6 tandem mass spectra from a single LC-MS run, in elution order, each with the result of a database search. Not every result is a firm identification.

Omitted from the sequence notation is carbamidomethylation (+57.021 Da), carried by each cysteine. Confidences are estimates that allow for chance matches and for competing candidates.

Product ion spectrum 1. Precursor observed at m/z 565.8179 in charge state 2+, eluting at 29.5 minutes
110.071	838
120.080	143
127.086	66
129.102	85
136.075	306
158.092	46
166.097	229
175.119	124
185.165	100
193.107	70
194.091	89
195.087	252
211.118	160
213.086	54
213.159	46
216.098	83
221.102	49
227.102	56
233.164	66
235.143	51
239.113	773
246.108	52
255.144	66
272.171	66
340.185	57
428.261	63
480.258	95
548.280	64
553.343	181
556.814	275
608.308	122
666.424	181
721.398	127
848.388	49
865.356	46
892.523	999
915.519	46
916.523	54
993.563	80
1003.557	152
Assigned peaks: 110.071 (imm H) | 158.092 (y1-NH3) | 175.119 (y1) | 211.118 (a2) | 221.102 (b2-H2O) | 227.102 (int(PE)) | 239.113 (b2) | 255.144 (y2-NH3) | 272.171 (y2) | 340.185 (int(PEL)) | 553.343 (y5) | 556.814 (p-H2O++) | 666.424 (y6) | 892.523 (y8) | 993.563 (y9)
Candidates: {"HTPELPLAPR": 0.99}

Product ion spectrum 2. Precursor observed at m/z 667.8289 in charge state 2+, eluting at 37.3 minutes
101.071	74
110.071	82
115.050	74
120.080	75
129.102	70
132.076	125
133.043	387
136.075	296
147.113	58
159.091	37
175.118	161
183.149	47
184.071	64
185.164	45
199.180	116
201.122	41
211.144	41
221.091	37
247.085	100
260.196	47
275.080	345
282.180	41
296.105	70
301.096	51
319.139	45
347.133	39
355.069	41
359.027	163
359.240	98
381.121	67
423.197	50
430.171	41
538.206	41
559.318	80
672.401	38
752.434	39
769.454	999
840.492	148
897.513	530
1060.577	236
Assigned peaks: 115.050 (b2) | 133.043 (imm C(cam)) | 136.075 (imm Y) | 175.118 (y1) | 183.149 (int(PL-CO)) | 211.144 (int(PL)) | 221.091 (int(YG)) | 247.085 (a3) | 275.080 (b3) | 282.180 (int(APL)) | 359.240 (y3) | 381.121 (int(GCY)) | 559.318 (y5) | 672.401 (y6) | 752.434 (y7-NH3) | 769.454 (y7) | 840.492 (y8) | 897.513 (y9) | 1060.577 (y10)
Candidates: {"GGCYGAPLAEALR": 0.99}

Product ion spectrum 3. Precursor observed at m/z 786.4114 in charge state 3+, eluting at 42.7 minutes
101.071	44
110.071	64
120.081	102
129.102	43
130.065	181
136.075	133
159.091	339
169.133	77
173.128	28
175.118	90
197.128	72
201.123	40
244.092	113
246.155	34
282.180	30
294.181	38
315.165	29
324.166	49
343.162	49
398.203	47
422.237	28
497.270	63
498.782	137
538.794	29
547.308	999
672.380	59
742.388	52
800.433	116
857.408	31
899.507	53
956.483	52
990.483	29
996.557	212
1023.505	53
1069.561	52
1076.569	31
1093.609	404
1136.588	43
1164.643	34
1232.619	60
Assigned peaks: 101.071 (imm Q) | 136.075 (imm Y) | 159.091 (imm W) | 169.133 (int(PV-CO)) | 173.128 (int(SI-CO)) | 175.118 (y1) | 197.128 (int(PV)) | 201.123 (int(SI)) | 246.155 (y2) | 282.180 (b3-H2O) | 294.181 (int(PPV)) | 315.165 (int(SIN)) | 422.237 (int(PPVQ)) | 497.270 (b5-H2O) | 498.782 (y9++) | 538.794 (y10-NH3++) | 547.308 (y10++) | 672.380 (y6) | 800.433 (y7) | 899.507 (y8) | 990.483 (b9-NH3) | 996.557 (y9) | 1093.609 (y10) | 1164.643 (y11)
Candidates: {"VSINTVTYEWAPPVQNQALAR": 0.90}

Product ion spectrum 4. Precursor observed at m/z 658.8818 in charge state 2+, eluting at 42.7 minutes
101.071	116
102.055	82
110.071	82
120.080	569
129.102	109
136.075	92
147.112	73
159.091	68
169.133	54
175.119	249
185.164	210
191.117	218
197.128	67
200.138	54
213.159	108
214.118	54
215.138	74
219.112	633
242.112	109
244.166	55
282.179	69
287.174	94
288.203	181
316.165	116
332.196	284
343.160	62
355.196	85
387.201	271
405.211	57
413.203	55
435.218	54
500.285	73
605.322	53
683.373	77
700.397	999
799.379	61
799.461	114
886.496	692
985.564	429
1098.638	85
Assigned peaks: 102.055 (imm E) | 120.080 (imm F) | 169.133 (int(VP-CO)) | 175.119 (y1) | 185.164 (int(IV-CO)) | 191.117 (a2) | 197.128 (int(VP)) | 213.159 (int(IV)) | 219.112 (b2) | 288.203 (y2) | 332.196 (b3) | 413.203 (int(PVSE)) | 500.285 (b5-H2O) | 683.373 (y6-NH3) | 700.397 (y6) | 799.461 (y7) | 886.496 (y8) | 985.564 (y9) | 1098.638 (y10)
Candidates: {"FAIVSVPVSEIR": 0.99}

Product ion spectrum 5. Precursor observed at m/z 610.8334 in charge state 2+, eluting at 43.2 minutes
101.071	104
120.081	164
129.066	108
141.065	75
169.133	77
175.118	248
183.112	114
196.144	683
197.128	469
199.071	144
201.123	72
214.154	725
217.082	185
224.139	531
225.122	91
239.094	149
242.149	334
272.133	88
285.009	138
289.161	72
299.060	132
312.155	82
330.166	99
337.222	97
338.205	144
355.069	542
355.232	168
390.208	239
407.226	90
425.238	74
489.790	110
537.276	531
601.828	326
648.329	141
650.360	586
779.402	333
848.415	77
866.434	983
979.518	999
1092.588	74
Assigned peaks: 101.071 (a1) | 120.081 (imm F) | 175.118 (y1) | 183.112 (int(LS-H2O)) | 199.071 (int(SE-H2O)) | 201.123 (int(LS)) | 214.154 (a2) | 217.082 (int(SE)) | 224.139 (b2-H2O) | 225.122 (b2-NH3) | 242.149 (b2) | 272.133 (y2-NH3) | 289.161 (y2) | 312.155 (int(LSE-H2O)) | 330.166 (int(LSE)) | 337.222 (b3-H2O) | 338.205 (b3-NH3) | 355.232 (b3) | 390.208 (y3) | 425.238 (b4-NH3) | 537.276 (y4) | 601.828 (p-H2O++) | 650.360 (y5) | 779.402 (y6) | 866.434 (y7) | 979.518 (y8)
Candidates: {"QLLSELFTNR": 0.70, "QLISELFTNR": 0.25}
These differ only by I and L, which have the same mass.

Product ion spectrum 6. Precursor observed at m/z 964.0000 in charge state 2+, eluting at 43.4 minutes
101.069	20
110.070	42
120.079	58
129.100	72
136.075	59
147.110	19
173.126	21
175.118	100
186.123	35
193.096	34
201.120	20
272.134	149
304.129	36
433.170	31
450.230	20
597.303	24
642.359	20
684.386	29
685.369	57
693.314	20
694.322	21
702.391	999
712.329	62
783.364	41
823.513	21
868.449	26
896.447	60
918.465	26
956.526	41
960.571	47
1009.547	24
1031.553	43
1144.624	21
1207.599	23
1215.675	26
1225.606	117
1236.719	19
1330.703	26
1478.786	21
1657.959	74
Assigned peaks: 120.079 (imm F) | 136.075 (imm Y) | 175.118 (y1) | 186.123 (b2) | 450.230 (b4) | 597.303 (b5) | 685.369 (y6-NH3) | 694.322 (b6-H2O) | 702.391 (y6) | 712.329 (b6) | 783.364 (b7) | 868.449 (a8) | 896.447 (b8) | 918.465 (y8) | 1031.553 (y9) | 1144.624 (y10) | 1207.599 (b11-H2O) | 1215.675 (y11) | 1225.606 (b11) | 1330.703 (y12)
Candidates: {"KGTYFDAIITDPPYGIR": 0.99}

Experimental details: Organism of origin: Homo sapiens. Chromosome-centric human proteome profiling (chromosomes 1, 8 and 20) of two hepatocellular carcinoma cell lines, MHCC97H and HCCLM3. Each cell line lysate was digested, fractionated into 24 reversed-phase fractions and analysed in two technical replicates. Experimental condition: run type: fraction series; strain: HCCLM3; material: cells; health: hepatocellular carcinoma; method: Q Exactive, data-dependent LC-MS/MS. Acquired with HCD fragmentation.